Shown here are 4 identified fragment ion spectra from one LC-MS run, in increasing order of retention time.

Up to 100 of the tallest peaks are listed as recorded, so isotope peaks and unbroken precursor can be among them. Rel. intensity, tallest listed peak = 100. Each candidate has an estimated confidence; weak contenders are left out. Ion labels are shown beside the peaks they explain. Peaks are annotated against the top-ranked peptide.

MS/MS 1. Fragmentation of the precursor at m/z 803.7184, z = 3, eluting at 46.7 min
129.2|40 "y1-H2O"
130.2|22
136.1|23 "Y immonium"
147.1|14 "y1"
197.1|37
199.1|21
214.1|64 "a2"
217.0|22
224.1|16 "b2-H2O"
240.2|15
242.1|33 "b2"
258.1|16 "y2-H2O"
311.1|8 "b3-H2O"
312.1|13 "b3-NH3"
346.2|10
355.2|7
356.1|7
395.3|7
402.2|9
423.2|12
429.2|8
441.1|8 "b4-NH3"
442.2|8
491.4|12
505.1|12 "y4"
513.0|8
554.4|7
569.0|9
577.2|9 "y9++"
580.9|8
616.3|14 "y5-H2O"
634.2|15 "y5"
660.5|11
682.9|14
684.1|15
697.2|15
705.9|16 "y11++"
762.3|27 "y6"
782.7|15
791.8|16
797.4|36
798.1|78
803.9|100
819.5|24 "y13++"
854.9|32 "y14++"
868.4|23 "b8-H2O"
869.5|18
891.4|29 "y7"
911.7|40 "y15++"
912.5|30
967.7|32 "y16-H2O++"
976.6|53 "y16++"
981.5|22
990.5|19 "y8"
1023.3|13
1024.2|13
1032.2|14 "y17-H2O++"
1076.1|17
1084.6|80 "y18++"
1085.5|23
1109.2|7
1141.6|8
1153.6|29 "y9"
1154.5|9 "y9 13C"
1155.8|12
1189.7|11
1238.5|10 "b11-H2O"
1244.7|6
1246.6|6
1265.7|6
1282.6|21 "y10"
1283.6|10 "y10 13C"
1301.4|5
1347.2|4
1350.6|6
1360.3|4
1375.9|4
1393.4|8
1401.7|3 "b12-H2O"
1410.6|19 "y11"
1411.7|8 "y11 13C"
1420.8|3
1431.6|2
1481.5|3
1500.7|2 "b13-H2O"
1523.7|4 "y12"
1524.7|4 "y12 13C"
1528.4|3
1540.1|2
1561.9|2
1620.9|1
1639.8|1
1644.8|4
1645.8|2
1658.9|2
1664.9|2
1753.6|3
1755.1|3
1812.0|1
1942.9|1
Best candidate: QLSEENANLQEYVEKETQEK 99%

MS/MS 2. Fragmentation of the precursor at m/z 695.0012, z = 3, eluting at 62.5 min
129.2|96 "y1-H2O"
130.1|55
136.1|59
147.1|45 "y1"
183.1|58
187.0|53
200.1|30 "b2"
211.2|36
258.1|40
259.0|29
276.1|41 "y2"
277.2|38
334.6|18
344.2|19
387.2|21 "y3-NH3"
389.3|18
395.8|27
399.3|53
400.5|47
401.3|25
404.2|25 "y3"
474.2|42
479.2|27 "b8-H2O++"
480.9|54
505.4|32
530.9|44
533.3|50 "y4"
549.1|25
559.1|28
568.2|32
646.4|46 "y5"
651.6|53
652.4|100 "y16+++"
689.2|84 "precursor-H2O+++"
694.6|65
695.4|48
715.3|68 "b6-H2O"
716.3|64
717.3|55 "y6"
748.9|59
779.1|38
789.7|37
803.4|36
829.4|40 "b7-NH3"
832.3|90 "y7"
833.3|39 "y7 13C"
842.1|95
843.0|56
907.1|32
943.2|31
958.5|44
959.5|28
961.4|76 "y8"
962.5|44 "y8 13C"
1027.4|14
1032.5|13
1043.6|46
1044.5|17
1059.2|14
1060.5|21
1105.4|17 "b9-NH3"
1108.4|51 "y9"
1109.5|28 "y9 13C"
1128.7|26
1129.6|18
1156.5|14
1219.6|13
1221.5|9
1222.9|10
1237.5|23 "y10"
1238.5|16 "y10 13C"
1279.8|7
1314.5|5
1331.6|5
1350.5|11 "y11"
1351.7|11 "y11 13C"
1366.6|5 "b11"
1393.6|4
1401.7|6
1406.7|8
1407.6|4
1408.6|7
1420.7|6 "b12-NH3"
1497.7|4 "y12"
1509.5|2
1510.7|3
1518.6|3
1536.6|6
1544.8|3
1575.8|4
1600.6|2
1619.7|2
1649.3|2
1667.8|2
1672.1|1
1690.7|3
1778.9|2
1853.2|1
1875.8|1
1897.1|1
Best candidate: QAEEKFIEFEDALEQEK 99%

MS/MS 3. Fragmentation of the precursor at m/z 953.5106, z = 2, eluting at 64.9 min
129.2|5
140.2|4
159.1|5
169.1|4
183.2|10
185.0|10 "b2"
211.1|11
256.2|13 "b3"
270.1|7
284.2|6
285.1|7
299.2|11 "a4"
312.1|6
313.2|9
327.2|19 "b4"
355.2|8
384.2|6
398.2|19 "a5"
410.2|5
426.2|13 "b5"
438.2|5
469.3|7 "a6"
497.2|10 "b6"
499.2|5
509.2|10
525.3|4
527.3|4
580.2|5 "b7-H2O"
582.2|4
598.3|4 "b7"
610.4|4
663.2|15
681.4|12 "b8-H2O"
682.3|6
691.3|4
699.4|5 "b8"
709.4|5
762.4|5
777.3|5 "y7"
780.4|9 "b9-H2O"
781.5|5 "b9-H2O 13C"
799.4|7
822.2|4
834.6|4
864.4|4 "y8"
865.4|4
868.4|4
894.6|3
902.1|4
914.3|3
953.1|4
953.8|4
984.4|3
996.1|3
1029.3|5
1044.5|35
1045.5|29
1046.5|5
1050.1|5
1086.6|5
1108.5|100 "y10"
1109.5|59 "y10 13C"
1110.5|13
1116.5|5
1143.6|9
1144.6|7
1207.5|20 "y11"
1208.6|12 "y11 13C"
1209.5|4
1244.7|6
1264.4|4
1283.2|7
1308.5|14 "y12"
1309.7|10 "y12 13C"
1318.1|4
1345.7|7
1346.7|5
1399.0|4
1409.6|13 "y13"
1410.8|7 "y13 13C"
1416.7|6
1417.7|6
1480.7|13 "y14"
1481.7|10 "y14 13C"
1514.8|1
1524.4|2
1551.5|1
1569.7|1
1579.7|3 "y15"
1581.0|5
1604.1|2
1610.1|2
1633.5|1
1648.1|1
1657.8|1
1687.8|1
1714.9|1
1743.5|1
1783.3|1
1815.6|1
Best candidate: LAAAVATTVPFSATM(+15.99)SPVR 99%

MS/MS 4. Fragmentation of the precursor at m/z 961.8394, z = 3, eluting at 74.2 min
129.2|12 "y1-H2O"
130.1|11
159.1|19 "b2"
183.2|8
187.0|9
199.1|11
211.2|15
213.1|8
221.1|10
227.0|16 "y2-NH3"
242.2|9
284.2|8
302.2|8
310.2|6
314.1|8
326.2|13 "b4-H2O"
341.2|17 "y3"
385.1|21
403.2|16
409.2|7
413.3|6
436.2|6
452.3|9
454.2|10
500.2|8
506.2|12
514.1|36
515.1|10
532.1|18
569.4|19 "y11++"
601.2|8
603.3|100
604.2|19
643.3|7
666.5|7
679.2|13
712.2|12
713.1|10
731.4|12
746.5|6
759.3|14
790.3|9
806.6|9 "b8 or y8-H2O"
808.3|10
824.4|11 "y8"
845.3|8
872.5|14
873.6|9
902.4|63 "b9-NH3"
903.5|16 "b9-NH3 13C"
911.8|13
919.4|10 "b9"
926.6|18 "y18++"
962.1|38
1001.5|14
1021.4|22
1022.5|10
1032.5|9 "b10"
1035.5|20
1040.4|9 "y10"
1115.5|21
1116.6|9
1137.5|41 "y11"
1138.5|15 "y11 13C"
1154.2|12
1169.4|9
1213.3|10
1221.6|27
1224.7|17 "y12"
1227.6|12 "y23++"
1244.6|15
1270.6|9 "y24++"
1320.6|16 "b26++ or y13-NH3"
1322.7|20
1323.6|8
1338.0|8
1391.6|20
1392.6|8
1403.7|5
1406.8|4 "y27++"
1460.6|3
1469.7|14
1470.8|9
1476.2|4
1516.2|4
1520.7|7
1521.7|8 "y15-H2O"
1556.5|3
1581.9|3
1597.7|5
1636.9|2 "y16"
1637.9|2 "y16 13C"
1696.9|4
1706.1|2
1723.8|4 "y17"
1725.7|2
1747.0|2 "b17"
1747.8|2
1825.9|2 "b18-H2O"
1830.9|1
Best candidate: ASGQSFEVILKSPSDLSPESPVLSSPPK 99%

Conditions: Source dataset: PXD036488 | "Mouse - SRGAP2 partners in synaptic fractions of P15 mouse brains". Sampled organism(s): Mus musculus. Recorded for this sample: strain: Swiss; material: brain synaptic membrane fraction; time: postnatal day 15; extract: co-immunoprecipitation, on-bead tryptic digest. Digestion: trypsin. Instrument: Orbitrap Fusion; fragmentation: HCD. Fragments were measured at unit resolution, so match them within 0.5 m/z.